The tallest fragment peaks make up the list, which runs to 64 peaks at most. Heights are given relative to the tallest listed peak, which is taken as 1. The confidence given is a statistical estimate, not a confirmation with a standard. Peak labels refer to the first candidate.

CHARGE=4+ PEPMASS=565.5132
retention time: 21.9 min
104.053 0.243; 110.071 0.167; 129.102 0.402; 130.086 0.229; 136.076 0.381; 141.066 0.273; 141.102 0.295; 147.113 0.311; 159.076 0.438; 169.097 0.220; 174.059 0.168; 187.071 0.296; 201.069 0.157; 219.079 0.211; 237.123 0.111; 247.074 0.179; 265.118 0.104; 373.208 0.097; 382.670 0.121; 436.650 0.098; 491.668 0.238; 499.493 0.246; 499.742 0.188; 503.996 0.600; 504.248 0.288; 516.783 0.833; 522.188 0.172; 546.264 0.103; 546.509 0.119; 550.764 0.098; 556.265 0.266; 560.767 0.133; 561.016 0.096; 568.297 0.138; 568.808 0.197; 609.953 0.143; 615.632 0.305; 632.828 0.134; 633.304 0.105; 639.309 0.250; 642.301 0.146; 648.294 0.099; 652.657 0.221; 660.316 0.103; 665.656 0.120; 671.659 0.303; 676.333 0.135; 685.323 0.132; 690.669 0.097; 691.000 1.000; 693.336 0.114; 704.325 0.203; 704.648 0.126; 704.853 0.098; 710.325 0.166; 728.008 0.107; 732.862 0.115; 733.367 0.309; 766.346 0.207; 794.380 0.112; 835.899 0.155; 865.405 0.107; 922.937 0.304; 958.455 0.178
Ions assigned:
147.113: y1 +K
693.336: y7
794.380: y8 +T
835.899: y17(2+)
922.937: y19(2+) +SS
615.632: y19(3+)
958.455: y20(2+) +A
639.309: y20(3+)
671.659: y21(3+) +P
503.996: y21(4+)
247.074: b2 +MD
129.102: y1-H2O
130.086: y1-NH3
219.079: a2
561.016: precursor-H2O(4+)
104.053: imm M
110.071: imm H
504.248: y21(4+) isotope
Sequence: MDPASSGEGRPVSGHTDTTASAK
Est. probability: 90%
Formula: C90H147N29O37S
Error: +0.2 ppm
Cleavages seen: 7 of 22
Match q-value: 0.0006
Protein's organism: Homo sapiens
Observed mass: 2258.024 Da
Stretches of unproven order: M1-D2, G7-H15, D17-A22

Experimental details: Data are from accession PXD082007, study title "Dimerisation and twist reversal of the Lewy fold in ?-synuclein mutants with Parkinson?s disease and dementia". The sample is from Homo sapiens. Conditions of this sample: material: brain; extract: sarkosyl-insoluble fraction; method: label-free LC-MS/MS, Q Exactive Plus. Protein cleavage by trypsin. The data were collected using HCD fragmentation.